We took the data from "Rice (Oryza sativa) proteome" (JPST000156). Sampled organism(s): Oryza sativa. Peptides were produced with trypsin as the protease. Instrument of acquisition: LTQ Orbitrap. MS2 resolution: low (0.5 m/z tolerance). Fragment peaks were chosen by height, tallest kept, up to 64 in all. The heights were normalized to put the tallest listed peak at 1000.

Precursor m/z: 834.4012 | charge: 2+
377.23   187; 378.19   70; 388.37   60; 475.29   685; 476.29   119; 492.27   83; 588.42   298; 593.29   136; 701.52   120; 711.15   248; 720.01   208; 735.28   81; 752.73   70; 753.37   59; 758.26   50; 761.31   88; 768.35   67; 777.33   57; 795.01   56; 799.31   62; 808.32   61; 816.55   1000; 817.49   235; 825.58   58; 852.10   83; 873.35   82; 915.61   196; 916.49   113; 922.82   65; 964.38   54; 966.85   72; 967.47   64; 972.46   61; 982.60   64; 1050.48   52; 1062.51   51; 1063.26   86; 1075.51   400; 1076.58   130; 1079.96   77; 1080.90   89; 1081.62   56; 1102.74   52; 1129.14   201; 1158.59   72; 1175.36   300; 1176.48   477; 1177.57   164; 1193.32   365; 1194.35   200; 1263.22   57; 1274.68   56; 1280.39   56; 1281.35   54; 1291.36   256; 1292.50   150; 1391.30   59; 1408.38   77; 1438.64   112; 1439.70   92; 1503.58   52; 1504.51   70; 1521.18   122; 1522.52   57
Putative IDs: {"NDFDTC(cam)VDLLSQLK": 0.99}
Modifications: carbamidomethylation on C6 | Molecular formula: C71H114N18O26S | Precursor mass error: +0.4 ppm | Bond coverage: 11 of 13 | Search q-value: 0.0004 | Organism: Oryza sativa | Residues the ladder does not order: Q12-K14
Fragment ions:
ion	m/z
b3+	377.23
y3+	388.37
y4+	475.29
y4+ isotope	476.29
b4+	492.27
y5+	588.42
b5+	593.29
y6+	701.52
y12-H2O++	711.15
y12++	720.01
b6-H2O+	735.28
b6+	753.37
y13++	777.33
y7+	816.55
y7+ isotope	817.49
parent-H2O++	825.58
b7+	852.10
y8+	915.61
y8+ isotope	916.49
b8+	967.47
b9-H2O+	1062.51
y9+	1075.51
y9+ isotope	1076.58
y10-H2O+	1158.59
b10-H2O+	1175.36
y10+	1176.48
y10+ isotope	1177.57
b10+	1193.32
b10+ isotope	1194.35
y11-NH3+	1274.68
b11+	1280.39
b11+ isotope	1281.35
y12+	1438.64
y12+ isotope	1439.70
b13-H2O+	1503.58